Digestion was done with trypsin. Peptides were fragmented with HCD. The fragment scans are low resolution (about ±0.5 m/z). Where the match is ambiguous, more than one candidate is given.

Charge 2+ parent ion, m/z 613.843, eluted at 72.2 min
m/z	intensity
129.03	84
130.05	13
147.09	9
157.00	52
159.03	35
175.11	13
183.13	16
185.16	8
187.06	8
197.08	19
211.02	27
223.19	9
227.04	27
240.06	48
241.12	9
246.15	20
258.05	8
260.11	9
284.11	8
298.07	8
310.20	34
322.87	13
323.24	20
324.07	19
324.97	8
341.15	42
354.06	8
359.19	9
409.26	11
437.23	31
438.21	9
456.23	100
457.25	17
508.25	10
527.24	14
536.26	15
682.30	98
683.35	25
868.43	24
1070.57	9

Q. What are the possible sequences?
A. [Carbamyl]-ITTWPEPIVK (probable)

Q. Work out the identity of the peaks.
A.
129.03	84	a1
130.05	13	?
147.09	9	y1
157.00	52	b1
159.03	35	immonium W
175.11	13	?
183.13	16	?
185.16	8	?
187.06	8	?
197.08	19	?
211.02	27	?
223.19	9	?
227.04	27	?
240.06	48	b2-H2O
241.12	9	?
246.15	20	y2
258.05	8	b2
260.11	9	?
284.11	8	y5-H2O(2+)
298.07	8	?
310.20	34	?
322.87	13	?
323.24	20	?
324.07	19	?
324.97	8	?
341.15	42	b3-H2O or y3-H2O
354.06	8	?
359.19	9	y3 or b3
409.26	11	?
437.23	31	?
438.21	9	?
456.23	100	y4
457.25	17	y4 iso1
508.25	10	?
527.24	14	b4-H2O
536.26	15	y9(2+)
682.30	98	y6
683.35	25	y6 iso1
868.43	24	y7
1070.57	9	y9

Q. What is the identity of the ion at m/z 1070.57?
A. The signal at m/z 1070.57 is annotated y9: the last 9 residues (TTWPEPIVK), charge 1+.